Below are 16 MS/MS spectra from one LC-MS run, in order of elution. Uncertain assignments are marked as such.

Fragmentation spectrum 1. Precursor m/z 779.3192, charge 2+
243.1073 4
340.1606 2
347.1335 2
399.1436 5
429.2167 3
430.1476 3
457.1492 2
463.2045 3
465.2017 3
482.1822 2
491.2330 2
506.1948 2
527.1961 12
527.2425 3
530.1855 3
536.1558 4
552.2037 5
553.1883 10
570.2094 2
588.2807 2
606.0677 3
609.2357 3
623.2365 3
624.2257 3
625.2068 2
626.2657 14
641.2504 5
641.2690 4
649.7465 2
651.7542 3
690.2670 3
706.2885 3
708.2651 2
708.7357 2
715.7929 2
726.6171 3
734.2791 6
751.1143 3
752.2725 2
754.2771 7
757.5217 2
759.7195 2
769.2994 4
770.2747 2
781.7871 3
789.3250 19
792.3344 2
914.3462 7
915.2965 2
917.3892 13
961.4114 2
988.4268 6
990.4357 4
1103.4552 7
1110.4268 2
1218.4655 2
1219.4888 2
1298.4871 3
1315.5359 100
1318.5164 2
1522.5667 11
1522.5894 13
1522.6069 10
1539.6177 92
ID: QNPDDAQYYC(cam)QR
Certainty: confident
Mass error: -4.8 ppm
Share of listed intensity explained: 49%
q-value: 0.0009
Organism: Mus musculus
Residues whose order the peaks leave open: Q1-N2, C10-R12
Annotation:
ion	m/z
y3 +C(cam)QR	463.20
y4 +Y	626.27
y5 +Y	789.33
y6 +Q	917.39
y7 +A	988.43
y8 +D	1103.46
y9 +D	1218.47
y10 +P	1315.54
b2 +QN	243.11
b3 +P	340.16
b5 +DD	570.21
b6 +A	641.25
b7 +Q	769.30
y4-NH3	609.24
y10-NH3	1298.49
y10-NH3(2+)	649.75
y11-H2O(2+)	706.29
b5-H2O	552.20
b5-NH3	553.19
b6-H2O	623.24
b6-NH3	624.23
b7-NH3	752.27
b8-H2O	914.35
PDDAQY internal	690.27

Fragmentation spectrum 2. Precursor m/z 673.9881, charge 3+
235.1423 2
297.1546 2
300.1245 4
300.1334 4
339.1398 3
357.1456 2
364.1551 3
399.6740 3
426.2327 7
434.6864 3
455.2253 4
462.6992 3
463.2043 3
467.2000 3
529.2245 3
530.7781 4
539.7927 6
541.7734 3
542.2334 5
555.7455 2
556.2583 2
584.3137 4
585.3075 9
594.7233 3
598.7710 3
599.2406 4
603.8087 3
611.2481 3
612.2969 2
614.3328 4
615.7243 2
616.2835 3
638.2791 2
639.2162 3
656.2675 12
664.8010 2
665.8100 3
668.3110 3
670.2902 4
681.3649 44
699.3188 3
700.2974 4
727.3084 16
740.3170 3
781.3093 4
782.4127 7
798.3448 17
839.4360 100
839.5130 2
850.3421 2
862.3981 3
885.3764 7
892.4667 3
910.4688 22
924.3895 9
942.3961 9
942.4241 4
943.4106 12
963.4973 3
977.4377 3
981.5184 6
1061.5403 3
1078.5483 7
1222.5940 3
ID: (cam)-AGGGAGGGGGAASGPAAGTPSAPGPR
Certainty: likely
Annotation:
ion	m/z
y6	584.31
y7 +P	681.36
y8 +T	782.41
y9 +G	839.44
y10 +A	910.47
y11 +A	981.52
y12 +P	1078.55
y12(2+)	539.79
y14 +SG	1222.59
y24(3+)	612.30
b4	300.13
b8	542.23
b10 +GG	656.27
b11 +A	727.31
b12 +A	798.34
b13 +S	885.38
b14 +G	942.40
y10-H2O	892.47
y11-H2O	963.50
y12-NH3	1061.54
y12-H2O(2+)	530.78
b7-H2O	467.20
b14-H2O	924.39
a11	699.32
parent-NH3(3+)	668.31
GPAA internal	297.15

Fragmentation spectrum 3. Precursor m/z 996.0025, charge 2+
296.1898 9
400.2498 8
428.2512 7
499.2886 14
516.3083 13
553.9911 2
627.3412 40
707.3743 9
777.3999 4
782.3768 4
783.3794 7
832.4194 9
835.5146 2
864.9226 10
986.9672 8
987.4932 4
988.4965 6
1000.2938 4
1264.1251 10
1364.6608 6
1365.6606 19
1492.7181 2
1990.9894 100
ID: (cam)-ASLVAQPSTSSQSVQTSGAK
Certainty: possible
Annotation:
ion	m/z
y8	777.40
y14	1364.66
y15 +Q	1492.72
y16(2+) +A	782.38
b4	428.25
b5 +A	499.29
b6 +Q	627.34
b7-NH3	707.37
parent-NH3(2+)	987.49
parent	1990.99

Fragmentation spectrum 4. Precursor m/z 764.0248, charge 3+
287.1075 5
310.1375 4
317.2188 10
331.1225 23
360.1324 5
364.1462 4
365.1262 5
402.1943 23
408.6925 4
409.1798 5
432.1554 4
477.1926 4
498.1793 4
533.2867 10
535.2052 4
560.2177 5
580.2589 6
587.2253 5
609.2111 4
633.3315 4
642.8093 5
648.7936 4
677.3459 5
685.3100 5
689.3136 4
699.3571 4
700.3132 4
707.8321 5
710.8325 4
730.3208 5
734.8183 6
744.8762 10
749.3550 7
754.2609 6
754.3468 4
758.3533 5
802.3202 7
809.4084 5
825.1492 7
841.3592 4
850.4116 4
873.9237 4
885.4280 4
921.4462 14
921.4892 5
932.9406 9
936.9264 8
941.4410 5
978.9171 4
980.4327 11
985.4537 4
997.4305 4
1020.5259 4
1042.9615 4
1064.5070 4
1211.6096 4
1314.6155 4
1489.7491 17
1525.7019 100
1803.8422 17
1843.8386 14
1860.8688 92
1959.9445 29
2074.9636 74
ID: (cam)-SADVGGEEPKDQVATSESELGK
Certainty: likely
Annotation:
ion	m/z
y3 +LGK	317.22
y5 +SE	533.29
y7 +SE	749.36
y8 +T	850.41
y9 +A	921.45
y10 +V	1020.53
y14(2+)	744.88
y15(2+) +E	809.41
y16(2+) +E	873.92
y17 +G	1803.84
y18 +G	1860.87
y19 +V	1959.94
y20 +D	2074.96
b3 +(cam)-SAD	331.12
b8	802.32
b13(2+)	685.31
y18-NH3	1843.84
y21-H2O(2+)	1064.51
b19-NH3(2+)	978.92
parent-NH3(3+)	758.35

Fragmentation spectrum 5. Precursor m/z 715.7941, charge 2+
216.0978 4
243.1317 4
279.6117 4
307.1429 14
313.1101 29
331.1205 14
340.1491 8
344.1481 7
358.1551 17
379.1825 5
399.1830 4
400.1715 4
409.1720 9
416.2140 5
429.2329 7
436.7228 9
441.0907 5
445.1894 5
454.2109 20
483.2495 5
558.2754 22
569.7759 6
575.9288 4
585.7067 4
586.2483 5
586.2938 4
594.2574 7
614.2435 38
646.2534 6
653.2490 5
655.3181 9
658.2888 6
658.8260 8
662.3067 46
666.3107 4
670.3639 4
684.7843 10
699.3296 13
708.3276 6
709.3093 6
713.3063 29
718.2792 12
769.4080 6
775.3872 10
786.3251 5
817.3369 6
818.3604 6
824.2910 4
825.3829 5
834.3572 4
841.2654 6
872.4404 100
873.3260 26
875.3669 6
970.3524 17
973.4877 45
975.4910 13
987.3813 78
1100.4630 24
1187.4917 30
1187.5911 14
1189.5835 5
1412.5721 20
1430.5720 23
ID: (cam)-GESINC(cam)VC(cam)FC(cam)K
Certainty: likely
Annotation:
ion	m/z
y2 +C(cam)K	307.14
y3 +F	454.21
y4 +C(cam)	614.24
y5 +V	713.31
y6 +C(cam)	873.33
y7 +N	987.38
y8 +I	1100.46
y9 +S	1187.49
y9(2+)	594.26
b3 +(cam)-GES	331.12
b6 +INC(cam)	718.28
b7 +V	817.34
y7-NH3	970.35
b3-H2O	313.11
a2	216.10
parent	1430.57

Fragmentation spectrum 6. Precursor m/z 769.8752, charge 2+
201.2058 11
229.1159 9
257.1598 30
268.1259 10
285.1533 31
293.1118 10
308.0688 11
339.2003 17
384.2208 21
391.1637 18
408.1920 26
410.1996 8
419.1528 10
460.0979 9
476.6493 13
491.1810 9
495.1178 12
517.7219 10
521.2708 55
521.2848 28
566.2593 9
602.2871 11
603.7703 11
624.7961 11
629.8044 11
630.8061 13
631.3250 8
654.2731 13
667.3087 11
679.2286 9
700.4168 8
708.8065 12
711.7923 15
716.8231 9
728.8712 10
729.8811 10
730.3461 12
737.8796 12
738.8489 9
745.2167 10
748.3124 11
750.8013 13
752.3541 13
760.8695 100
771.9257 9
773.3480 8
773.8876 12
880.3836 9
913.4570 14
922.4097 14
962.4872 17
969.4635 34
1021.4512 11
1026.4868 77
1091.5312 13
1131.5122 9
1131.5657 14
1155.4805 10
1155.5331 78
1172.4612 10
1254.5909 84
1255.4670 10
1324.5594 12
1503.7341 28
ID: (cam)-QVVEGGYEVLNM(ox)K
Certainty: likely
Annotation:
ion	m/z
y3 +NM(ox)K	408.19
y4 +L	521.27
y8	969.46
y9 +G	1026.49
y10 +E	1155.53
y11 +V	1254.59
b2 +(cam)-QV	285.15
b3 +V	384.22
b10	1131.57
y3-NH3	391.16
y9-CH4SO	962.49
y10-CH4SO	1091.53
b2-NH3	268.13
b7-NH3	773.35
a2	257.16
parent-CH4SO(2+)	737.88
parent-H2O(2+)	760.87
VE internal	229.12
YE internal	293.11

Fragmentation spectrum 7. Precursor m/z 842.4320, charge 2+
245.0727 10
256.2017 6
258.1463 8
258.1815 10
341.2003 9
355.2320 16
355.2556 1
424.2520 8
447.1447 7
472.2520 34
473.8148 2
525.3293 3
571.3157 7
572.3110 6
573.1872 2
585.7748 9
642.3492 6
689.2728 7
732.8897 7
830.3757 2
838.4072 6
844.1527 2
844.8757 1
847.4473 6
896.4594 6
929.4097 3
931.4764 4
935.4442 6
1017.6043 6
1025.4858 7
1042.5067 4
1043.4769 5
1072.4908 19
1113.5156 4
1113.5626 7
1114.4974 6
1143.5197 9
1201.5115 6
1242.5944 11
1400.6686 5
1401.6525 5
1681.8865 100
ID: (cam)-LIASVADDEAAVPNNK
Certainty: likely
Annotation:
ion	m/z
y4	472.25
y5 +V	571.32
y6 +A	642.35
y10	1072.49
y11 +A	1143.52
y12 +V	1242.59
y14 +AS	1400.67
b3 +(cam)-LIA	355.23
b10	1042.51
b11 +A	1113.56
b4-H2O	424.25
a2	256.20
ASV internal	258.15

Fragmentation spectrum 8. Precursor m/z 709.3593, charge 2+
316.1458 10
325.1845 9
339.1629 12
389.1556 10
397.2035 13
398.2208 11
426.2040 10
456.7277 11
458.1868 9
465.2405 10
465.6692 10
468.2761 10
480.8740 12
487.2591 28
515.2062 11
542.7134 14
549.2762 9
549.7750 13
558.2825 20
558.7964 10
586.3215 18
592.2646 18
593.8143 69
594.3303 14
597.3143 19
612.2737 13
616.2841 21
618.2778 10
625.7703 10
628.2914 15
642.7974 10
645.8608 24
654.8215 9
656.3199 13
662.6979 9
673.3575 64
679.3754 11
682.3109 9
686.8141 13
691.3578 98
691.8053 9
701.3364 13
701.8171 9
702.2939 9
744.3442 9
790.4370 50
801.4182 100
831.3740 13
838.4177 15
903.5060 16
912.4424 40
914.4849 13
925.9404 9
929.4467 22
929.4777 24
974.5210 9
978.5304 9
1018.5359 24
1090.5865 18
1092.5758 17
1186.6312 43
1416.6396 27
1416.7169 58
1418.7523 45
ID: (cam)-SSPADLVTVTDQK
Certainty: unlikely
Annotation:
ion	m/z
y6	691.36
y7 +V	790.44
y8 +L	903.51
y9 +D	1018.54
y11 +PA	1186.63
y11(2+)	593.81
b5	515.21
b6 +L	628.29
y6-H2O	673.36
VTD internal	316.15
PADL internal	397.20

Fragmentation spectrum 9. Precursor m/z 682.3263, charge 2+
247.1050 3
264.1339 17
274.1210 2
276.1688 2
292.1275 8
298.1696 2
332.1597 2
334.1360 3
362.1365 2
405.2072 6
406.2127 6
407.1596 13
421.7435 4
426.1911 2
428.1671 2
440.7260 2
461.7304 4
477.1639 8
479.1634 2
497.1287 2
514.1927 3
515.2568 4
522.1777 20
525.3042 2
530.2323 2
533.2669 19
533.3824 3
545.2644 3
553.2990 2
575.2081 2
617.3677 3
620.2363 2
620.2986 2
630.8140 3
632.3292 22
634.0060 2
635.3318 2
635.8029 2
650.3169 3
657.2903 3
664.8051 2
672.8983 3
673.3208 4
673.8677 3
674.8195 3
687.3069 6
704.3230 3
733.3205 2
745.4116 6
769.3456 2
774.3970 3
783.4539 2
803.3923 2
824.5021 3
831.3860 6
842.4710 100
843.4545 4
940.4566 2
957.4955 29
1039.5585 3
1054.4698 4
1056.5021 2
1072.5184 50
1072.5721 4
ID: (cam)-SFDDPIVQTER
Certainty: likely
Annotation:
ion	m/z
y3 +TER	405.21
y4 +Q	533.27
y5 +V	632.33
y6 +I	745.41
y7 +P	842.47
y7(2+)	421.74
y8 +D	957.50
y9 +D	1072.52
b2 +(cam)-SF	292.13
b3 +D	407.16
b4 +D	522.18
b7 +PIV	831.39
y4-H2O	515.26
y8-NH3	940.46
b2-H2O	274.12
a2	264.13
a7	803.39
parent-H2O(2+)	673.32

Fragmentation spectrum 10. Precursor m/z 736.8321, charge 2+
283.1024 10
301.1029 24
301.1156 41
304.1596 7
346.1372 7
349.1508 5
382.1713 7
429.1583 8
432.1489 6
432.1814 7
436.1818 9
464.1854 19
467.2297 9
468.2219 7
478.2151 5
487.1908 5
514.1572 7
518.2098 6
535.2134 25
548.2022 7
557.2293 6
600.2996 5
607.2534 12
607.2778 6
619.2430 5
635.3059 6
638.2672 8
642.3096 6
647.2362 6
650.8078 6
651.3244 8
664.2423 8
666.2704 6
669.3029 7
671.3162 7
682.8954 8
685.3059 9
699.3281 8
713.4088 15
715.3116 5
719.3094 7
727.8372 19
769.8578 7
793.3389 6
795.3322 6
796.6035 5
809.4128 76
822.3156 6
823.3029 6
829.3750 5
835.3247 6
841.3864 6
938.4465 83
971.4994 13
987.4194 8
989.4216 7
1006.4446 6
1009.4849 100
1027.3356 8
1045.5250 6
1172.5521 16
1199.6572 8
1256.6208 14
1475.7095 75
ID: N(deam)GQYAEASALYER
Certainty: probable
Mass error: -5.6 ppm
Share of listed intensity explained: 53%
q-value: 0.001
Organism: Mus musculus
Residues whose order the peaks leave open: N1-G2, A7-S8, A9-L10, E12-R13
Annotation:
ion	m/z
y2 +ER	304.16
y3 +Y	467.23
y7	809.41
y8 +E	938.45
y9 +A	1009.48
y10 +Y	1172.55
y11(2+) +Q	650.81
b3 +N(deam)GQ	301.12
b4 +Y	464.19
b5 +A	535.21
b8 +EAS	822.32
b10 +AL	1006.44
y11-NH3(2+)	642.31
b3-H2O	283.10
b6-NH3	647.24
b10-NH3	989.42
a4	436.18
parent-H2O(2+)	727.84
GQY internal	349.15

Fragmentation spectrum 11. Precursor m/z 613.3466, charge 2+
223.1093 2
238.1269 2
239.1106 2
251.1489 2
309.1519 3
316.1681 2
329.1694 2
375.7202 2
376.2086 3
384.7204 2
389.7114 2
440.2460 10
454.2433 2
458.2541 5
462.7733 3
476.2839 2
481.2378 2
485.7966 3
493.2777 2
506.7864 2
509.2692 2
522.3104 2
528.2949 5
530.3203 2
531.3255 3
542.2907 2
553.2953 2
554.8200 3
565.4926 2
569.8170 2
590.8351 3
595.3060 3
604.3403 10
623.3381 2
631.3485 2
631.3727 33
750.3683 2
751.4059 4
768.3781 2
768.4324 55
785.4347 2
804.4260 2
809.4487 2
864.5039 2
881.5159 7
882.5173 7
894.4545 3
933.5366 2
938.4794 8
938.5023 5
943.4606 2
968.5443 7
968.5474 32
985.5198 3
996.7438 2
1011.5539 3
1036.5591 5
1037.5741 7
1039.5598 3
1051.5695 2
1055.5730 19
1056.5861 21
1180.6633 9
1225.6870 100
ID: (cam)-LSSLHTLELR
Certainty: likely
Annotation:
ion	m/z
y4	530.32
y5 +T	631.37
y6 +H	768.43
y6(2+)	384.72
y7 +L	881.52
y8 +S	968.55
y9 +S	1055.57
y9(2+)	528.29
b4	458.25
b5 +H	595.31
b7 +TL	809.45
b8 +E	938.50
b9 +L	1051.57
y6-NH3	751.41
y6-H2O(2+)	375.72
y6-NH3(2+)	376.21
y7-NH3	864.50
y9-H2O	1037.57
b4-H2O	440.25
parent-H2O(2+)	604.34
parent	1225.69
HT internal	239.11
LH internal	251.15
HTLE internal	481.24
y7 13C	882.52

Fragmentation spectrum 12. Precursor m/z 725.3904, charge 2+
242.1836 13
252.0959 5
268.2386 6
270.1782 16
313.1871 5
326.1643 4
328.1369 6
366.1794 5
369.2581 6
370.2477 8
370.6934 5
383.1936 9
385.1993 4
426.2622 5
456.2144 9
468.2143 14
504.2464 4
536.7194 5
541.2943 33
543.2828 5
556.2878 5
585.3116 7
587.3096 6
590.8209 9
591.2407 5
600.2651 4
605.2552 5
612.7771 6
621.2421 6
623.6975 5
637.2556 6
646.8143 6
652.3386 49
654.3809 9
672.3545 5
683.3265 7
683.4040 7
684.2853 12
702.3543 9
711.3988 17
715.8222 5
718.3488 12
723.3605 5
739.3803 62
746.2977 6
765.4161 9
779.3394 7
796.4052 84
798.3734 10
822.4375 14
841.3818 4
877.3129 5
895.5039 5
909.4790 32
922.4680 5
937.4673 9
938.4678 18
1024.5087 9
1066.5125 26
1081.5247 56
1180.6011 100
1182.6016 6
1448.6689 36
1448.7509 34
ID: (cam)-LVVGDLGPGGQQPR
Certainty: likely
Annotation:
ion	m/z
y5	585.31
y7 +PG	739.38
y8 +G	796.41
y9 +L	909.48
y10 +D	1024.51
y11 +G	1081.52
y12 +V	1180.60
b2 +(cam)-LV	270.18
b4 +VG	426.26
b5 +D	541.29
b6 +L	654.38
b7 +G	711.40
y3-NH3	383.19
y10-NH3(2+)	504.25
a2	242.18
a7	683.40
PGGQQ internal	468.21

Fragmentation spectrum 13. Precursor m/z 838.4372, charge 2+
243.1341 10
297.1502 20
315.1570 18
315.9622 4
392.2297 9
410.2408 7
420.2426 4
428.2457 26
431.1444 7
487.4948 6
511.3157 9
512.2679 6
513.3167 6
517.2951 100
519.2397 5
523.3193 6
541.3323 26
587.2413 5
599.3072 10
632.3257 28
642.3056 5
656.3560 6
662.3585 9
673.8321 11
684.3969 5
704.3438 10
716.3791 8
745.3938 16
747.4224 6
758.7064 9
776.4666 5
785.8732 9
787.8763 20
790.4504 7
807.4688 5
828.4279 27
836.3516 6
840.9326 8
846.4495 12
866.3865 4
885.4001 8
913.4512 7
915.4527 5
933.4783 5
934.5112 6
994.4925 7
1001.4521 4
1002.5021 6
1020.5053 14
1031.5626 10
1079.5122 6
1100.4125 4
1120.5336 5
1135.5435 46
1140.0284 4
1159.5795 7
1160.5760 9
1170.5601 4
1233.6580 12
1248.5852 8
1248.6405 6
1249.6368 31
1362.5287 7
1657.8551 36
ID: (cam)-GSLLIDSSTIDPSVSK
Certainty: possible
Annotation:
ion	m/z
y4	420.24
y5 +P	517.30
y6 +D	632.33
y7 +I	745.39
y8 +T	846.45
y9 +S	933.48
y10 +S	1020.51
y11 +D	1135.54
y12 +I	1248.64
b4	428.25
b5 +I	541.33
b6 +D	656.36
b11	1159.58
y8-H2O	828.43
y10-H2O	1002.50
b3-H2O	297.15
b4-H2O	410.24
b5-H2O	523.32
b9-H2O	913.45
b11 13C	1160.58

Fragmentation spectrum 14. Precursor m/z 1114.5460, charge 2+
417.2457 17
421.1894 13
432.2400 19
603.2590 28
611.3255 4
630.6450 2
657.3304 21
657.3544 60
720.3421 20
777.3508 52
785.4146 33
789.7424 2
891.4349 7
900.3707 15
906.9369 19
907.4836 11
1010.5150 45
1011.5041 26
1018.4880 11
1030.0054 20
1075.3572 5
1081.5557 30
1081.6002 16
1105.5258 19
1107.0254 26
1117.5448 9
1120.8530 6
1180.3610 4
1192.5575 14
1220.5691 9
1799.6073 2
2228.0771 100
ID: (cam)-LFVC(cam)EALQEAPGAQPQAVDK
Certainty: possible
Annotation:
ion	m/z
y4	432.24
y6 +PQ	657.35
y7 +Q	785.41
y10 +PGA	1010.52
y11 +A	1081.56
b3 +(cam)-LFV	417.25
b6 +C(cam)EA	777.35
b8 +LQ	1018.49
parent-H2O(2+)	1105.53
parent	2228.08

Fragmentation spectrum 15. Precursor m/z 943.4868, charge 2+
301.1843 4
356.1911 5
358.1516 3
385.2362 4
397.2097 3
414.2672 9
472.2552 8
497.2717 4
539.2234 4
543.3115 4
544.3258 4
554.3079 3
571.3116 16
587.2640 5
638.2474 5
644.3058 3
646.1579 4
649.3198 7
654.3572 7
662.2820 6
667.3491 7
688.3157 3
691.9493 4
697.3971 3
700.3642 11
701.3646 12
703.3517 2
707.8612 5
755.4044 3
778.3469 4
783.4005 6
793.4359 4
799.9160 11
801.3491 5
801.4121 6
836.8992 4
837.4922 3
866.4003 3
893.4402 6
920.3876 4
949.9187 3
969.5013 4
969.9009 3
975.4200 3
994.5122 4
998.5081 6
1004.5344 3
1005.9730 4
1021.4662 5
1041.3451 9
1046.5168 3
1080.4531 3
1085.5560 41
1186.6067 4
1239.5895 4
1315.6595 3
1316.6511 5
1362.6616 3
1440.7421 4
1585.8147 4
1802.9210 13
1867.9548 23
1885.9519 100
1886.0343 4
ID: not identified

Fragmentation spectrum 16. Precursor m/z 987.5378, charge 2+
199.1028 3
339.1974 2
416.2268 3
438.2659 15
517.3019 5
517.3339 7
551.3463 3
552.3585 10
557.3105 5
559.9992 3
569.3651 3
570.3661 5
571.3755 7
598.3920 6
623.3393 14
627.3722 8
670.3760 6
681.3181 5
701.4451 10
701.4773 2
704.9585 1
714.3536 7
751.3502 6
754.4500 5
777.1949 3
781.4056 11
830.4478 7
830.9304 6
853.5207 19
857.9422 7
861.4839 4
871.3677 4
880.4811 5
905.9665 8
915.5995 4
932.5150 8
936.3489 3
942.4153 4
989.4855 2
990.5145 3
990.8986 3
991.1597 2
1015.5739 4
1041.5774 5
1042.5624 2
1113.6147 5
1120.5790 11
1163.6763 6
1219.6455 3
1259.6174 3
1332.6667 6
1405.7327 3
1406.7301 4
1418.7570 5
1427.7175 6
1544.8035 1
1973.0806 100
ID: ITVVGVGQ(deam)VGMAC(cam)AISILGK
Certainty: possible
Runners-up: ITVVGVGQVGMAC(cam)AISILGK isolated at M+1 (possible)
A deamidated peptide is hard to tell from a heavier isotope of the unmodified one.
Organism: Mus musculus
Annotation (best match):
ion	m/z
y5	517.33
y7 +AI	701.45
y8 +C(cam)	861.48
y9 +A	932.52
y11 +GM	1120.58
y12 +V	1219.65
y14 +GQ(deam)	1405.73
y16(2+) +GV	781.41
y17(2+) +V	830.93
y18(2+) +V	880.48
b6	569.37
b11	1042.56
b12 +A	1113.61
b16	1544.80
b6-H2O	551.35
y14 13C	1406.73

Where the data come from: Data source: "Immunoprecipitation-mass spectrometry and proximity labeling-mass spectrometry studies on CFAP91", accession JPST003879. Material from Mus musculus was analysed. The study asks which proteins interact with or lie close to the radial spoke 3 protein CFAP91 in mouse testis and sperm. Testis lysates from wild-type mice and from Cfap91 knockout mice rescued with a CFAP91-BioID2-3xFLAG transgene were immunoprecipitated with anti-FLAG. Sperm from the same genotypes were biotin-labelled and streptavidin pull-downs were analysed by LC-MS/MS. Sample conditions: method: nanoLC-MS/MS, timsTOF Pro. Peptides were generated by digestion with trypsin.